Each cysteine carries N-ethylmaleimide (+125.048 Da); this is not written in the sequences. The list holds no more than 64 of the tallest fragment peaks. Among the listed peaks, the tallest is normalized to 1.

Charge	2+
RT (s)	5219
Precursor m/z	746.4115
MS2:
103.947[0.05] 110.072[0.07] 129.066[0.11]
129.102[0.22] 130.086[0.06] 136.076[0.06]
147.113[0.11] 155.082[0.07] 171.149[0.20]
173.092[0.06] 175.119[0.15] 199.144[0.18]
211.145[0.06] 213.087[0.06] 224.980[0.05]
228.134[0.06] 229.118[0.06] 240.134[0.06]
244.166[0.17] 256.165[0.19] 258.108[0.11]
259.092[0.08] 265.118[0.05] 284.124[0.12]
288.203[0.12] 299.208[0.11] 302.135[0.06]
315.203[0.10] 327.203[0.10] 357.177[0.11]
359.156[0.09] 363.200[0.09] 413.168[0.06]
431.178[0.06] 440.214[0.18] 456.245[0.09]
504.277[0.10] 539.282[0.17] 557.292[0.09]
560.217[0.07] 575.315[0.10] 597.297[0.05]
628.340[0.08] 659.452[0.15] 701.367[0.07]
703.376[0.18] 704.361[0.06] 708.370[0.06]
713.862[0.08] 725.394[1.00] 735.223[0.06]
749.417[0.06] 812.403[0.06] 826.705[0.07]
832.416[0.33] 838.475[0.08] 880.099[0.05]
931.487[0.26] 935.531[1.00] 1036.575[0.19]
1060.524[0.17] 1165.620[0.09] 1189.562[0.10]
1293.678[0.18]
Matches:
* VVGAETPLPPAANQK - 99%
Theoretical neutral mass: 1490.8093 Da
Share of listed intensity explained: 60%
Bonds covered: 9 of 14
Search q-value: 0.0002
From protein: C11.1, isoform A (c11.1, Q9W350)
Protein's organism: Drosophila melanogaster
Neutral mass: 1490.808 Da
Residues the ladder does not order: P10-Q14
Peaks accounted for: 935.531 y9; 725.394 y7; 129.102 y1-H2O; 171.149 a2; 256.165 b3; 1036.575 y10; 1293.678 y13; 199.144 b2; 539.282 b6-H2O; 284.124 AET-H2O internal; 258.108 GAE internal; 357.177 VGAE internal; 129.066 GA internal; 299.208 a4; 147.113 y1; 327.203 b4; 363.200 y7++; 359.156 GAET internal; 1165.620 y11; 557.292 b6; 456.245 b5; 628.340 y6; 838.475 y8; 228.134 VGA internal; 749.417 b8-H2O; 130.086 y1-NH3; 302.135 AET internal; 708.370 y7-NH3; 240.134 PAA internal; 211.145 PL internal

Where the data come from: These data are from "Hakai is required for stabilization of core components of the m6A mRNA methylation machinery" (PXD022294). Organism of origin: Drosophila melanogaster. Proteins were subjected to digestion with trypsin. Instrument: Q Exactive Plus; fragmentation: HCD.